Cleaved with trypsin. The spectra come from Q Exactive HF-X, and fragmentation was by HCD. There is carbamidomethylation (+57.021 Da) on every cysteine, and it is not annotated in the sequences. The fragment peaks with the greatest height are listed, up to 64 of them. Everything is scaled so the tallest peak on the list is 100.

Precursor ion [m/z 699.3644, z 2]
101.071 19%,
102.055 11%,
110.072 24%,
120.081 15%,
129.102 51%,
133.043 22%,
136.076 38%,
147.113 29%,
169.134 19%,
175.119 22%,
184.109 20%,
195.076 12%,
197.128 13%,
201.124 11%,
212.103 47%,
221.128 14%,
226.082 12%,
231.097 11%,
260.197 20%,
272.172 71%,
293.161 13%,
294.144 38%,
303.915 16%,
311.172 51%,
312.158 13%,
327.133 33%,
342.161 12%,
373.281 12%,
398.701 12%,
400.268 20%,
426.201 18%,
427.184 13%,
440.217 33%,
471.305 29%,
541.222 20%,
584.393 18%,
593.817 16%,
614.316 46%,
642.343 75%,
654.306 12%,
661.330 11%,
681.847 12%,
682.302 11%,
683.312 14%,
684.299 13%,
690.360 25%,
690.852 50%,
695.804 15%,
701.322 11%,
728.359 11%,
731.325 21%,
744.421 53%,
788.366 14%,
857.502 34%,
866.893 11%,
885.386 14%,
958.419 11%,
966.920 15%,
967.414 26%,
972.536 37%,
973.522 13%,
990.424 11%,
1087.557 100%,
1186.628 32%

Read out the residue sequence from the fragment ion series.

The precursor, m/z 699.3644 with charge state 2+, has neutral mass 1396.714 Da.

y series read C-terminus first; origin at water plus a proton (19.018):
y1 175.119: +156.101 = R
y2 272.172: +97.053 = P
y3 400.268: +128.096 = K
y4 471.305: +71.037 = A
y5 584.393: +113.088 = L/I
y6 744.421: +160.028 = C(+57.02)
y7 857.502: +113.081 = L/I
y8 972.536: +115.034 = D
y9 1087.557: +115.021 = D
y10 1186.628: +99.071 = V
Beyond the last y ion, up to the whole peptide (MH+): 211.09 = a gap consistent with N + P

The b series is read from the N-terminus and starts from a proton (1.007):
b2 212.103: +211.096 = a gap consistent with N + P
b3 311.172: +99.069 = V
b4 426.201: +115.029 = D
b5 541.222: +115.021 = D
b6 654.306: +113.084 = L/I

Putting the steps together: {211.096}VDDLCLAKPR. This is not a full sequence. L stands for leucine or isoleucine, which have the same mass.

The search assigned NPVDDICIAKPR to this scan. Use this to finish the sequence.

- NP: calculated 211.096, observed 211.096
Calculated mass 1396.713 Da; observed 1396.714 Da.

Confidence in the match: 0.99
Peak identities: Imm-C(cam) 133.043, PV-CO internal 169.134, y1 175.119, a2 184.109, b2-NH3 195.076, PV internal 197.128, b2 212.103, y2 272.172, b3-H2O 293.161, b3-NH3 294.144, b3 311.172, PVD internal 312.158, y3 400.268, b4 426.201, PVDD internal 427.184, y4 471.305, b5 541.222, y5 584.393, y10++ 593.817, y11++ 642.343, b6 654.306, prec-H2O++ 690.360, prec-NH3++ 690.852, y6 744.421, y7 857.502, y8 972.536, y9 1087.557, y10 1186.628